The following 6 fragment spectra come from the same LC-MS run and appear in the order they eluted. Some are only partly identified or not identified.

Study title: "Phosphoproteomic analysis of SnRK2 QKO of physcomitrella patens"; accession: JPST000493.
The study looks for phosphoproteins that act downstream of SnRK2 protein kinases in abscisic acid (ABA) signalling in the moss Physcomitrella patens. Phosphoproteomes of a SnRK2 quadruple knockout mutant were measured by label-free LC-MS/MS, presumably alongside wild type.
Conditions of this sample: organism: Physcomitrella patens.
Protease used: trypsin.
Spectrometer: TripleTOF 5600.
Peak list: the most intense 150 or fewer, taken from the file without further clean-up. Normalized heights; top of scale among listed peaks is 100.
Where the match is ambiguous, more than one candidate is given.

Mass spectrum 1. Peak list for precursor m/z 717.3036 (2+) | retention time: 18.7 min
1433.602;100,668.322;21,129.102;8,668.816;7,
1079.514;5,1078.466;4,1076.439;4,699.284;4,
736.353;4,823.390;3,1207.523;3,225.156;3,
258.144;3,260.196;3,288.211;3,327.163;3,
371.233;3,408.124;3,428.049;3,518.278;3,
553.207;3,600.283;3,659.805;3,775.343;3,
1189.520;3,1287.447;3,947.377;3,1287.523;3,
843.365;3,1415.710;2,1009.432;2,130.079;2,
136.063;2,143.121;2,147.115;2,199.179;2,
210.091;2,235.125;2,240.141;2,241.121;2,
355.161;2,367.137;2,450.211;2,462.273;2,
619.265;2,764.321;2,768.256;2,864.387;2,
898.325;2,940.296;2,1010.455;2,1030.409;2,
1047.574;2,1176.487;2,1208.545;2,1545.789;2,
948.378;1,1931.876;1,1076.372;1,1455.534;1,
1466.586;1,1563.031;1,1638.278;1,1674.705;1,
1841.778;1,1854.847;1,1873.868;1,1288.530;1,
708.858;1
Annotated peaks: 129.10 (y1-H2O), 147.12 (y1), 241.12 (b2-NH3), 258.14 (b2), 260.20 (y2), 327.16 (b3-H3PO4), 371.23 (y3-H2O), 408.12 (b3-NH3), 518.28 (y4), 600.28 (b5-H3PO4), 668.32 (precursor-H3PO4++), 736.35 (y6), 768.26 (b6-NH3), 823.39 (y7), 898.33 (b7-H2O), 947.38 (b8-H3PO4), 948.38 (b8-H3PO4 M+1), 1076.44 (b9-H3PO4), 1078.47 (y9-H3PO4), 1176.49 (y9), 1189.52 (b10-H3PO4), 1207.52 (y10-H3PO4), 1433.60 (precursor)
Top candidate: KES(ph)WSSMEEIK (prob. 95%)
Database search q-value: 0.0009
Observed mass: 1432.593 Da
Residues the ladder does not order: K1-E2, S3-W4, S6-M7

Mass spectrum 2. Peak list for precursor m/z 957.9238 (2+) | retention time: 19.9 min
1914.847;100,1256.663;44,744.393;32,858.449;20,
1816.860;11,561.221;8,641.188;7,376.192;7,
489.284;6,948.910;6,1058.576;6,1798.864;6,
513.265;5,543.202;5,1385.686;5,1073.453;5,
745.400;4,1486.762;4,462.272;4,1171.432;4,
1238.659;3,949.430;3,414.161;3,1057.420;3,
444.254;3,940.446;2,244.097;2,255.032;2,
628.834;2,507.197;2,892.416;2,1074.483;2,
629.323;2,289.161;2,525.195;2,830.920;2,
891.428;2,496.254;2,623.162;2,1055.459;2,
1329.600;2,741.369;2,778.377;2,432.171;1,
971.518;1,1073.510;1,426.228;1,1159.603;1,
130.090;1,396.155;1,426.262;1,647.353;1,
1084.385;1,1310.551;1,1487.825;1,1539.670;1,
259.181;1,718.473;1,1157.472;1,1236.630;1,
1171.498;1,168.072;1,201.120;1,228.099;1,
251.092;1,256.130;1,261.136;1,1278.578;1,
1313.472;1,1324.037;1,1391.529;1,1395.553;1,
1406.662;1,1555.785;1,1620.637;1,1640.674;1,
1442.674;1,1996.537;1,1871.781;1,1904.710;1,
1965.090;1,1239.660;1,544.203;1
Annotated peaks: 244.10 (b3-H3PO4), 256.13 (PSA internal), 289.16 (y2), 376.19 (y3), 432.17 (b5-H3PO4), 489.28 (y4), 513.27 (PTSLN internal), 561.22 (b6-H3PO4), 628.83 (y12++), 641.19 (b6-H2O), 647.35 (y6), 744.39 (y7), 745.40 (y7 M+1), 778.38 (y15-H2O++), 830.92 (y16++), 858.45 (y8), 948.91 (precursor-H2O++), 949.43 (precursor-NH3++), 971.52 (y9), 1057.42 (b10), 1058.58 (y10), 1159.60 (y11), 1171.43 (b11), 1238.66 (y12-H2O), 1239.66 (y12-H2O M+1), 1256.66 (y12), 1385.69 (y13), 1486.76 (y14), 1539.67 (b15), 1555.79 (y15-H2O), 1914.85 (precursor)
Top candidate: S(ph)SSSTEPTSLNPSALSNR (prob. 45%) or SS(ph)SSTEPTSLNPSALSNR (prob. 25%) or SSS(ph)STEPTSLNPSALSNR (prob. 15%) or SSSS(ph)TEPTSLNPSALSNR (prob. 10%)
Observed mass: 1913.833 Da

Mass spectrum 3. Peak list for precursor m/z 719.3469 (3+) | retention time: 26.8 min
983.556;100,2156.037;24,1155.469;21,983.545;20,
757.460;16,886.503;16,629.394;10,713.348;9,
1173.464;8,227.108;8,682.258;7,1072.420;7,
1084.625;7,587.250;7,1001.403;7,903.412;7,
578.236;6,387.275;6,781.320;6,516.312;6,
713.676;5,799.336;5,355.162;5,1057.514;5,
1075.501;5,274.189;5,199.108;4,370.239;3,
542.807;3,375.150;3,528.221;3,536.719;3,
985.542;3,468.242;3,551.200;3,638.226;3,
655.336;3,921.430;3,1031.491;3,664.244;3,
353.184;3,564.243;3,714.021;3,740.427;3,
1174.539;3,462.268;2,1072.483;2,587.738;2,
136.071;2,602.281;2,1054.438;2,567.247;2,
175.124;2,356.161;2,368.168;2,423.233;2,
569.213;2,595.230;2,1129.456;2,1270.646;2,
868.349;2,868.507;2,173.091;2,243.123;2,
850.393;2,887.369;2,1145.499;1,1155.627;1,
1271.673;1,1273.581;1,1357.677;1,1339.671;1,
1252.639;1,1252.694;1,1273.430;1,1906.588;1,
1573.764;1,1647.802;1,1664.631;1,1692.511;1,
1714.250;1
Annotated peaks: 173.09 (AT internal), 199.11 (TP internal), 274.19 (y2), 355.16 (PEQ internal), 370.24 (y3-NH3), 375.15 (SDAT internal), 387.28 (y3), 468.24 (PEQI internal), 516.31 (y4), 536.72 (b10++), 542.81 (y9++), 578.24 (b11-H2O++), 587.25 (b11++), 595.23 (b5-H2O), 602.28 (b6-H3PO4), 629.39 (y5), 682.26 (b6-H2O), 713.35 (precursor-H2O+++), 713.68 (precursor-H2O+++ M+1), 740.43 (y6-NH3), 757.46 (y6), 781.32 (b7-H2O), 799.34 (b7), 868.35 (b8-H2O), 868.51 (y7-H2O), 886.50 (y7), 903.41 (b9-H3PO4), 983.56 (y8), 1001.40 (b9), 1054.44 (b10-H2O), 1072.42 (b10), 1075.50 (b11-H3PO4), 1155.47 (b11-H2O), 1155.63 (y10), 1173.46 (b11), 1252.64 (y11-H2O), 1270.65 (y11), 1339.67 (y12-H2O), 1357.68 (y12), 2156.04 (precursor)
Top candidate: SRS(ph)TTSVSDATPEQIEIVR (prob. 50%) or SRST(ph)TSVSDATPEQIEIVR (prob. 20%) or S(ph)RSTTSVSDATPEQIEIVR (prob. 15%) or SRSTT(ph)SVSDATPEQIEIVR (prob. 10%)
Observed mass: 2155.019 Da

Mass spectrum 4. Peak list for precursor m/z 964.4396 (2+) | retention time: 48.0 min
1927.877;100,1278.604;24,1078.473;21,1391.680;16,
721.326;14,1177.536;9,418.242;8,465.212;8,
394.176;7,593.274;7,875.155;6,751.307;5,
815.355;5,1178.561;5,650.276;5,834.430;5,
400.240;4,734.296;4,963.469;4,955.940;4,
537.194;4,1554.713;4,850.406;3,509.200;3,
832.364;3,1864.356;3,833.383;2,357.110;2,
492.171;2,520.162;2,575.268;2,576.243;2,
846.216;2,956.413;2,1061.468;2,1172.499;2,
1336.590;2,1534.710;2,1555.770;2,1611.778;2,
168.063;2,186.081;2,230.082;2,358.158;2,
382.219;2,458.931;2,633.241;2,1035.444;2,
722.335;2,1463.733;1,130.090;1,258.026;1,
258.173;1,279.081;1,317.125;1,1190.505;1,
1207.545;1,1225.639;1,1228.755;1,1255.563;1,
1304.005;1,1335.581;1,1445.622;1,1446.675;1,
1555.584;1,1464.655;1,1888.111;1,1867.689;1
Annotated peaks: 357.11 (b4-NH3), 394.18 (y3), 465.21 (y4), 509.20 (a5), 520.16 (b5-NH3), 537.19 (b5), 575.27 (y5-H2O), 576.24 (y5-NH3), 593.27 (y5), 633.24 (b6-NH3), 650.28 (b6), 721.33 (y6), 722.34 (y6 M+1), 734.30 (b7-NH3), 833.38 (b8-NH3), 834.43 (y7), 850.41 (b8), 955.94 (precursor-NH3++), 1061.47 (y9-NH3), 1078.47 (y9), 1177.54 (y10), 1190.51 (b11-NH3), 1207.55 (b11), 1278.60 (y11), 1335.58 (b12), 1391.68 (y12), 1534.71 (b14), 1611.78 (y14), 1927.88 (precursor)
Top candidate: DNSGYLTVDELQQAC(cam)SK (prob. 99%)
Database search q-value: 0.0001
Observed mass: 1926.865 Da
Residues the ladder does not order: D1-S3, G4-Y5, D9-E10, C15-K17

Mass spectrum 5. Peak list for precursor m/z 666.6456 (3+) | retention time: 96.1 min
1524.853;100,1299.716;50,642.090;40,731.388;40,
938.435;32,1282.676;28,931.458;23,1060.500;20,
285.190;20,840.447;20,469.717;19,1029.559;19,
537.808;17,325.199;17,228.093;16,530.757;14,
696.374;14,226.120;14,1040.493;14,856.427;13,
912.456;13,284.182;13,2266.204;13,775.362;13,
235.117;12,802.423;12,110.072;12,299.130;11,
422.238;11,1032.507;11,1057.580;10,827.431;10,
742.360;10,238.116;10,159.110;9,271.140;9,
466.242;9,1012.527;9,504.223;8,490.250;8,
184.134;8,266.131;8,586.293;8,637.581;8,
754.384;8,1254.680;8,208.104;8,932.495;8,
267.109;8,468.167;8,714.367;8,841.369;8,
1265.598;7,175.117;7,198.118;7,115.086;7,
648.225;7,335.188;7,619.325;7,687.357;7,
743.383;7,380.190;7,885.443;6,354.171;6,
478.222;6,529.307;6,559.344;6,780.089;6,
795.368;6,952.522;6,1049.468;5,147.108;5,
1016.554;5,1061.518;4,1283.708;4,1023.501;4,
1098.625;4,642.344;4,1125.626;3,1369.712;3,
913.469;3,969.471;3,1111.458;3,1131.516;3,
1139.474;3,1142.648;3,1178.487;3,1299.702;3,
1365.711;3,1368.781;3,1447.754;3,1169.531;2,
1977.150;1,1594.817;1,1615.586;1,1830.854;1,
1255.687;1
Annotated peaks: 325.20 (b3), 466.24 (b9++), 469.72 (y8++), 530.76 (b10++), 559.34 (y5), 714.37 (b7-NH3), 731.39 (b7), 743.38 (y7-H3PO4), 802.42 (b8), 840.45 (y8-H3PO4), 841.37 (y7), 931.46 (b9), 938.44 (y8), 969.47 (y9-H3PO4), 1032.51 (a10), 1049.47 (y9-H2O), 1060.50 (b10), 1178.49 (y10-H2O)
Top candidate: RPAPPPDAEEPDS(ph)PTTIK (prob. 90%)
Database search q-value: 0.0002
Observed mass: 1996.915 Da
Residues the ladder does not order: R1-A3, P4-D7, D12-S13, P14-K18

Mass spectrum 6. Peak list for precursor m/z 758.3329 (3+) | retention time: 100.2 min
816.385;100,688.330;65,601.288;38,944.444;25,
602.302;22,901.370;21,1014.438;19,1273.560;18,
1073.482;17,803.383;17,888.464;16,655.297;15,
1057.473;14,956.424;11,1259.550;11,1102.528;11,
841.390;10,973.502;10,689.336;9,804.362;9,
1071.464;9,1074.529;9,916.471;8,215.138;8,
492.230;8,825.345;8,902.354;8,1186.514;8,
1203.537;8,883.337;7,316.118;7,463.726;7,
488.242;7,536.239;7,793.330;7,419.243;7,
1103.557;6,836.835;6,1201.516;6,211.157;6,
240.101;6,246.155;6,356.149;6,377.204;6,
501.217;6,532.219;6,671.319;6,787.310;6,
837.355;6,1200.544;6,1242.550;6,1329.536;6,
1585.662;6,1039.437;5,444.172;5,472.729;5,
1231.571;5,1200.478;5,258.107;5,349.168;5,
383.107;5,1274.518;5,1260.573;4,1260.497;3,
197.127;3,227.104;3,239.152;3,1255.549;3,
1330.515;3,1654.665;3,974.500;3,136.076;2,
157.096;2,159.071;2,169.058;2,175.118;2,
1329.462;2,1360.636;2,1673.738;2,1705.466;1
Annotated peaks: 136.08 (immonium Y), 175.12 (y1), 227.10 (PE internal), 239.15 (b2-NH3), 246.16 (y2), 258.11 (EQ internal), 419.24 (b3), 444.17 (GEEQ internal), 463.73 (y9-H2O++), 472.73 (y9++), 536.24 (b9++), 601.29 (y5), 602.30 (b5-H3PO4), 688.33 (y6), 689.34 (y6 M+1), 787.31 (b6), 793.33 (b14++), 803.38 (b7-H3PO4), 816.39 (y8), 836.84 (b15++), 883.34 (b7-H2O), 901.37 (b7), 916.47 (b8-H3PO4), 944.44 (y9), 973.50 (b9-H3PO4), 974.50 (b9-H3PO4 M+1), 1014.44 (b8), 1071.46 (b9), 1073.48 (y10), 1102.53 (b10-H3PO4), 1231.57 (b11-H3PO4), 1259.55 (y12), 1329.54 (b11), 1585.66 (b14), 1654.67 (b15-H2O)
Top candidate: RVYS(ph)NSNLGEEQGASPEEAR (prob. 95%)
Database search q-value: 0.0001
Observed mass: 2271.977 Da
Residues the ladder does not order: R1-Y3, S4-S6, G13-A14, P16-E18